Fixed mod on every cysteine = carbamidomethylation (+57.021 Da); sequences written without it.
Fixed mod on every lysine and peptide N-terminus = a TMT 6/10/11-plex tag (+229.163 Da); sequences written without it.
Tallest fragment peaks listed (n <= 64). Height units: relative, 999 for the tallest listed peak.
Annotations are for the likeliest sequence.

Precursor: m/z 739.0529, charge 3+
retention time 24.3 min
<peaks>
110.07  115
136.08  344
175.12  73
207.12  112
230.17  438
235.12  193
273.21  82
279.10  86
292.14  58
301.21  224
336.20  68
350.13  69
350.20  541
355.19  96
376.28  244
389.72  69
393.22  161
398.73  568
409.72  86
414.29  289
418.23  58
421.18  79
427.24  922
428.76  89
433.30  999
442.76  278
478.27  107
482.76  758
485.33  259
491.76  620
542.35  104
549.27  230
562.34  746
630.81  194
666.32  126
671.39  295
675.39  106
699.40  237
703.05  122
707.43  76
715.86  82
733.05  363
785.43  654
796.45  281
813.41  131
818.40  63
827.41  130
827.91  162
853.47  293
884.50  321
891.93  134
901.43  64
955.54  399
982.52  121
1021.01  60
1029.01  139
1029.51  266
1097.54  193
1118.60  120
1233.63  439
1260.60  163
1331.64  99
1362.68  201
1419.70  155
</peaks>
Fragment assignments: 433.30 (y2+), 427.24 (y6++), 482.76 (y7-H2O++), 562.34 (y3+), 785.43 (b6+), 491.76 (y7++), 398.73 (y5++), 350.20 (y4++), 1233.63 (b10+), 230.17 (tag ion), 955.54 (b8+), 733.05 (precursor-H2O+++), 136.08 (Imm-Y), 884.50 (b7+), 671.39 (b5+), 853.47 (y6+), 414.29 (b2+), 796.45 (y5+), 485.33 (b3+), 376.28 (y1+), 699.40 (y4+), 549.27 (y8++), 301.21 (b1+), 1362.68 (b11+), 630.81 (y9++), 1097.54 (y8+), 235.12 (internal-PH), 1260.60 (y9+), 827.91 (b14++ M+1), 1419.70 (b12+), 891.93 (b15++), 827.41 (b14++), 666.32 (y10++), 982.52 (y7+), 1118.60 (b9+), 110.07 (Imm-H), 207.12 (internal-PH-CO), 542.35 (b4+), 1331.64 (y10+), 279.10 (internal-YD), 273.21 (a1+), 715.86 (y11++), 421.18 (internal-EGPH), 350.13 (internal-AYD), 389.72 (y5-H2O++), 901.43 (y15++), 818.40 (b14-H2O++), 292.14 (internal-GPH), 418.23 (y6-H2O++)
Possible identities:
1. ALAGENVAYDEGPHEGK 99%
Modified residues: only the fixed ones
Elemental formula: C91[13C]8H153N23[15N]2O32
Mass error: +2.1 ppm
Intensity explained: 88%
Bonds covered: 16 of 16
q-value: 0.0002
Neutral mass: 2214.137 Da

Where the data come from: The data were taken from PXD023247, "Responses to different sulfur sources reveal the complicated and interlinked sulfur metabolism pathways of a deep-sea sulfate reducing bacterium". The sample comes from Oceanidesulfovibrio marinus. Digestion protease: trypsin. The instrument was Q Exactive Plus, and the fragmentation method was HCD.